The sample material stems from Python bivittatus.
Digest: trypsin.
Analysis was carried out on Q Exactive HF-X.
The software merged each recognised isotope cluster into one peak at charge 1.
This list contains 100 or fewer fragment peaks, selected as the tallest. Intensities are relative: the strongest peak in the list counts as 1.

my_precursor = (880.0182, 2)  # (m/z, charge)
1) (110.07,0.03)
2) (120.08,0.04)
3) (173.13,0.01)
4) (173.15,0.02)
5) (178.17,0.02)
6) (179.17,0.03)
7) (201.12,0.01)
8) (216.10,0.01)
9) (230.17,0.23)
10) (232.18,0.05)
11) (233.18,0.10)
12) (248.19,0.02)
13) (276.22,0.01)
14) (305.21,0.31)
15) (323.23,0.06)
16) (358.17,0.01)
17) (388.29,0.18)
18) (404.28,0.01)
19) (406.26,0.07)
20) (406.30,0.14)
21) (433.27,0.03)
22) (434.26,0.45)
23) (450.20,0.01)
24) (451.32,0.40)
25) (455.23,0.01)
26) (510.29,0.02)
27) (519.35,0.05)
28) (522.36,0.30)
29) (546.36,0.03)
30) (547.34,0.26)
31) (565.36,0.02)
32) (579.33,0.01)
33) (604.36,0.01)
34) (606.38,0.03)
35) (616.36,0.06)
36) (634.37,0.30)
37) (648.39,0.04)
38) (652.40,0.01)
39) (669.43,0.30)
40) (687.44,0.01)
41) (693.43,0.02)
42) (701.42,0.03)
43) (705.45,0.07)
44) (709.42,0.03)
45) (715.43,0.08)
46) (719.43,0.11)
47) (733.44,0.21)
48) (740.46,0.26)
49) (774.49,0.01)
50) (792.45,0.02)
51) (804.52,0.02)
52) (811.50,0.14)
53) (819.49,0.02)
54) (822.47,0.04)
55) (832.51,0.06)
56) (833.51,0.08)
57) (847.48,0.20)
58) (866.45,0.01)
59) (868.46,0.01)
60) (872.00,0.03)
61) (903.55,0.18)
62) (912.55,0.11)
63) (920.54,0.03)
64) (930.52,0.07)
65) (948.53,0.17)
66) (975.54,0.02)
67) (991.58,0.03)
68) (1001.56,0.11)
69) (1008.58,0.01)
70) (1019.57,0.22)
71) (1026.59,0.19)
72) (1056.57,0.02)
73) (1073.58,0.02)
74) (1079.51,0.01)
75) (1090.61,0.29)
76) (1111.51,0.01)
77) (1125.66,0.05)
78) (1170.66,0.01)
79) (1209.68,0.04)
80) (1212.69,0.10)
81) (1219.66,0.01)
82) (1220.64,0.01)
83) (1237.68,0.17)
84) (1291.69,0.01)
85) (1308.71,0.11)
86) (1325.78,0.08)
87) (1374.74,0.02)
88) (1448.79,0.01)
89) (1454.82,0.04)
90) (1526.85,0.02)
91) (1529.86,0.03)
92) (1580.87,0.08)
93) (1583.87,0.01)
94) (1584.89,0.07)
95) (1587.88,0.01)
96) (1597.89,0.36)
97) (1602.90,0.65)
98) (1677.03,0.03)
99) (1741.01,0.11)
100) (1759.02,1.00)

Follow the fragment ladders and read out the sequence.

The 2+ precursor ion, m/z 880.0182, has neutral mass 1758.022 Da.

y series, read from the C-terminus, beginning at water plus a proton (19.018):
y1 451.32: +432.30 = K(+304.21)
y2 522.36: +71.04 = A
y3 669.43: +147.07 = F
y4 740.46: +71.03 = A
y5 811.50: +71.04 = A
y6 912.55: +101.05 = T
y7 1026.59: +114.04 = N
y8 1125.66: +99.07 = V
y9 1212.69: +87.03 = S
y10 1325.78: +113.09 = L/I
Subtracting the last y ion from MH+: 433.25 = E with the terminal +304.21

Beginning at a proton (1.007), read the b ions from the N-terminus:
b1 434.26: +433.25 = E with the terminal +304.21
b2 547.34: +113.08 = L/I
b3 634.37: +87.03 = S
b4 733.44: +99.07 = V
b5 847.48: +114.04 = N
b6 948.53: +101.05 = T
b7 1019.57: +71.04 = A
b8 1090.61: +71.04 = A
b9 1237.68: +147.07 = F
b10 1308.71: +71.03 = A
Gap between the last b ion and the whole peptide (MH+, less water): 432.31 = K(+304.21)

The peptide comes out as [TMTpro]-ELSVNTAAFAK[TMTpro], calculated mass 1758.017 Da. The steps do not tell L from I, so the letters chosen there are not shown by the ladders.

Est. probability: 99%
Explained peaks:
ion	m/z
precursor	1759.02
b1	434.26
y1	451.32
intact tag	305.21
b3	634.37
y2	522.36
y3	669.43
b8	1090.61
b2	547.34
y4	740.46
b7	1019.57
b4	733.44
b5	847.48
y7	1026.59
b9	1237.68
b6	948.53
y5	811.50
y6	912.55
b10	1308.71
b7-H2O	1001.56
y9	1212.69
b4-H2O	715.43
y10	1325.78
a1	406.26
a4	705.45
b6-H2O	930.52
b3-H2O	616.36
a2	519.35
y8	1125.66
immonium F	120.08
a9	1209.68
a6	920.54
a3	606.38
a7	991.58
a5	819.49
b8-NH3	1073.58
LS internal	201.12
NT internal	216.10
b9-H2O	1219.66
b9-NH3	1220.64
LS-CO internal	173.13
y3-NH3	652.40
y7-H2O	1008.58
b10-NH3	1291.69
NTAA internal	358.17